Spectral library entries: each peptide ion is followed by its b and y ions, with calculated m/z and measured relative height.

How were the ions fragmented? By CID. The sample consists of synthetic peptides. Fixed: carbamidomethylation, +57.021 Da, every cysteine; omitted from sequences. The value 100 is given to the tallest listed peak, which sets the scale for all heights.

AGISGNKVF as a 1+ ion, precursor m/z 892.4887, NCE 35
393.2496	2 [y3]
500.2463	4 [b6]
564.3140	3 [y5]
628.3413	24 [b7]
651.3461	7 [y6]
727.4097	100 [b8]
764.4301	2 [y7]
821.4516	1 [y8]

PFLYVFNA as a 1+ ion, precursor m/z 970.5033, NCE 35
351.1663	3 [y3]
358.2125	20 [b3]
450.2347	2 [y4]
521.2758	37 [b4]
613.2980	9 [y5]
620.3442	80 [b5]
726.3821	6 [y6]
767.4127	100 [b6]
881.4556	39 [b7]

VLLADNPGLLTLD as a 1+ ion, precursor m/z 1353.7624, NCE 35
626.3508	5 [b6]
723.4036	2 [b7]
728.4189	93 [y7]
780.4250	8 [b8]
842.4618	14 [y8]
893.5091	44 [b9]
957.4888	5 [y9]
1006.5931	100 [b10]
1028.5259	7 [y10]
1107.6409	66 [b11]
1141.6100	15 [y11]
1220.7249	93 [b12]
1254.6940	1 [y12]

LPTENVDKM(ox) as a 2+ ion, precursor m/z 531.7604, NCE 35
166.0532	9 [y1]
211.1441	6 [b2]
294.1482	10 [y2]
312.1918	3 [b3]
409.1751	15 [y3]
426.6920	6 [y7^2]
441.2344	4 [b4]
449.2375	2 [b8^2]
475.2184	100 [y8^2]
508.2436	8 [y4]
555.2773	2 [b5]
622.2865	18 [y5]
654.3457	6 [b6]
751.3291	10 [y6]
769.3727	13 [b7]
852.3768	23 [y7]
897.4677	23 [b8]
949.4295	5 [y8]